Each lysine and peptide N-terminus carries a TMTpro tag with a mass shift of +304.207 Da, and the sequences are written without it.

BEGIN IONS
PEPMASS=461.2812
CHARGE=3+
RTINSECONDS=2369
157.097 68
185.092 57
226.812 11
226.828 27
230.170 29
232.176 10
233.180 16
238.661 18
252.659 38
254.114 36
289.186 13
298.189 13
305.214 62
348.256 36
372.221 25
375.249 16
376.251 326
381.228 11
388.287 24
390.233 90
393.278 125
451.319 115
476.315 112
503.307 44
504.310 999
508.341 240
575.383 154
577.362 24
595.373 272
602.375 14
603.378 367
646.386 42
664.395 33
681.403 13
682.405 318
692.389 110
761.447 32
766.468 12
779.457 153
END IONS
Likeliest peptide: AQVPSSGK
Confidence in the match: 99%
Modifications: only the fixed ones | Molecular formula: C48[13C]14H106N12[15N]4O18 | Bonds covered: 7 of 7 | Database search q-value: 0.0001 | From protein: DNA-directed RNA polymerase subunit beta (rpoB, Q6MJ09) | Protein positions: 1239-1246 | Measured neutral mass: 1380.822 Da | Residues the ladder does not order: none
Labelled peaks: 157.097 = internal PS-CO | 185.092 = internal PS | 289.186 = y3-H2O²⁺ | 298.189 = y3²⁺ | 305.214 = cleaved tag | 348.256 = a1 | 376.251 = b1 | 381.228 = y5-H2O²⁺ | 390.233 = y5²⁺ | 451.319 = y1 | 476.315 = a2 | 504.310 = b2 | 508.341 = y2 | 575.383 = a3 | 577.362 = y3-H2O | 595.373 = y3 | 603.378 = b3 | 664.395 = y4-H2O | 682.405 = y4 | 761.447 = y5-H2O | 779.457 = y5

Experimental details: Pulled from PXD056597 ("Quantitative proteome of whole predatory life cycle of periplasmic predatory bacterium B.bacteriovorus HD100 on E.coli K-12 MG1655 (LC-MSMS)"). The material is from Bdellovibrio bacteriovorus HD100. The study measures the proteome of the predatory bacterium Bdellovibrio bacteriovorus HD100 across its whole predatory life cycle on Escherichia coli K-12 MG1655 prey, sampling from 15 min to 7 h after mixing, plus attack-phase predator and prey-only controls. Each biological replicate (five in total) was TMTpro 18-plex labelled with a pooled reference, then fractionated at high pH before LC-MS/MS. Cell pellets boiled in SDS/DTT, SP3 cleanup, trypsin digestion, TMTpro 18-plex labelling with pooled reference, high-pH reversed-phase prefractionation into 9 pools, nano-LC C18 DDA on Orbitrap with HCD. The proteins underwent trypsin digestion. The instrument used was Orbitrap Fusion Lumos.